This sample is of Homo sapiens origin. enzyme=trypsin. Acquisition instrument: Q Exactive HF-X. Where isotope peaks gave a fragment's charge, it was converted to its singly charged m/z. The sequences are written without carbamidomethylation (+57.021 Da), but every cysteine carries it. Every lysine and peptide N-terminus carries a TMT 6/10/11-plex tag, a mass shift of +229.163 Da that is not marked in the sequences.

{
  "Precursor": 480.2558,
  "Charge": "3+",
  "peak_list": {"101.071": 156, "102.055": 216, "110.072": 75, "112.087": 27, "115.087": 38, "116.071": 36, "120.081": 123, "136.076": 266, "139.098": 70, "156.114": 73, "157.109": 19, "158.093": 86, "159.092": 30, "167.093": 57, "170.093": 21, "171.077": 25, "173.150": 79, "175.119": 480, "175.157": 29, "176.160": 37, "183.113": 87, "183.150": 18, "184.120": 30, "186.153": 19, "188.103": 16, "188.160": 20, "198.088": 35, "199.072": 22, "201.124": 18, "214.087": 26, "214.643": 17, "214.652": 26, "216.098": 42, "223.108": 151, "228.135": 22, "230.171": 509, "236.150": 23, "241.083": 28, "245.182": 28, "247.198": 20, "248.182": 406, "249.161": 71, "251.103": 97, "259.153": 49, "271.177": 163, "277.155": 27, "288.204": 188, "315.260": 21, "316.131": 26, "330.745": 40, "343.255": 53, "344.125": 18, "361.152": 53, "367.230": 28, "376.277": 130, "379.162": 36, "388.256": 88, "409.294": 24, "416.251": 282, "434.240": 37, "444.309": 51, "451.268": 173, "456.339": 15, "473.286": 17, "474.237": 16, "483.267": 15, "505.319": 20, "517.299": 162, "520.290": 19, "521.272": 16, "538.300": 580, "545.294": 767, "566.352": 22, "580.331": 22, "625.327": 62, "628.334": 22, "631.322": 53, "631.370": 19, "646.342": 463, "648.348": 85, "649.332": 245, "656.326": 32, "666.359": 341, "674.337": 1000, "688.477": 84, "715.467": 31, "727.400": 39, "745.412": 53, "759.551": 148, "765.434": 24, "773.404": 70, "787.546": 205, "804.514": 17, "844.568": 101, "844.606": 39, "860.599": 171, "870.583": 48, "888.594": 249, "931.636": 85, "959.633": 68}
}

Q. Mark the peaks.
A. 674.337: b3; 545.294: b2; 538.300: y4; 230.171: cleaved tag; 175.119: y1; 646.342: a3; 666.359: y5; 416.251: b1; 136.076: imm. Y; 649.332: y5-NH3; 102.055: imm. E; 288.204: y2; 451.268: y3; 271.177: y2-NH3; 517.299: a2; 101.071: imm. Q; 223.108: SY-CO internal; 251.103: SY internal; 388.256: a1; 158.093: y1-NH3; 648.348: y5-H2O; 249.161: YI-CO internal; 773.404: b4; 745.412: a4; 361.152: QSY-H2O internal; 216.098: QS internal; 434.240: y3-NH3; 379.162: QSY internal; 198.088: QS-H2O internal; 656.326: b3-H2O; 159.092: imm. W; 277.155: YI internal; 112.087: imm. R-NH3; 765.434: y6; 228.135: VQ internal; 157.109: y1-H2O; 520.290: y4-H2O; 188.103: QS-CO internal; 521.272: y4-NH3

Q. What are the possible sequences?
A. {"WEEVQSYIR": 0.99}

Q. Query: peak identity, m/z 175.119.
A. The m/z 175.119 peak is y1, meaning the last residue (R), charge 1+.

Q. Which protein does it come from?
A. Kinectin (KTN1, Q86UP2), residues 497 to 505.

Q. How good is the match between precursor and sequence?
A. Calculation gives m/z 480.2558, hence an error of 0.0 ppm.

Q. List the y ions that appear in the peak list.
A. y1, y2, y3, y4, y5 and y6.